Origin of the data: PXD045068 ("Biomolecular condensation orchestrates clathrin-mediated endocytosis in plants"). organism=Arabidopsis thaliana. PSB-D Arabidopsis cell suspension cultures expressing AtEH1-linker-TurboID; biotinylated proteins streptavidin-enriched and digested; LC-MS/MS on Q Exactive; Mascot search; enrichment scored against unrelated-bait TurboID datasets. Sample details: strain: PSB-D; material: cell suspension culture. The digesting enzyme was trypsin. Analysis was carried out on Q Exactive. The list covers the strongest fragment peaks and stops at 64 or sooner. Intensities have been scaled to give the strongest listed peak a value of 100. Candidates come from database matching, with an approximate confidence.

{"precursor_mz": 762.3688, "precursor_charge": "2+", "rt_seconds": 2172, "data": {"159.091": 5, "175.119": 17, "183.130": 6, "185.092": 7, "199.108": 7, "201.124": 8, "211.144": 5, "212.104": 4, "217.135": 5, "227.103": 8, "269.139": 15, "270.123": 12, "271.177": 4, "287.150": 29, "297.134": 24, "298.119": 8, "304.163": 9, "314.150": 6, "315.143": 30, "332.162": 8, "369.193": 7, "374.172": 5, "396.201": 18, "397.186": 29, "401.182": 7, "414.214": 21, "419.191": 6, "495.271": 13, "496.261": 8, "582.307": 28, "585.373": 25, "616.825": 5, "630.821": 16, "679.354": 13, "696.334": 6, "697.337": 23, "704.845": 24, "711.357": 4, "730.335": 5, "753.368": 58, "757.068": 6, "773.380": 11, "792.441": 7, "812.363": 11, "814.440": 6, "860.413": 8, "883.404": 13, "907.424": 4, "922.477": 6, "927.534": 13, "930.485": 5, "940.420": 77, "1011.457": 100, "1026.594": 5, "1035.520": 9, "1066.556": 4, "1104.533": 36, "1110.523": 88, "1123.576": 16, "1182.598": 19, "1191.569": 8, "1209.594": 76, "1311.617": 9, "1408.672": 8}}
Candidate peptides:
1. QWVVAGADDMYIR | more likely than not, 80%
2. QWVVAGADDM(+15.99)FIR | less likely, 20%
Ions assigned, assuming the first:
159.091  W immonium
175.119  y1
271.177  y2-NH3
287.150  a2
297.134  b2-H2O
298.119  b2-NH3
315.143  b2
396.201  b3-H2O
397.186  b3-NH3
414.214  b3
495.271  b4-H2O
496.261  b4-NH3
582.307  y4
697.337  y5
753.368  parent-H2O(2+)
812.363  y6
883.404  y7
940.420  y8
1011.457  y9
1110.523  y10
1209.594  y11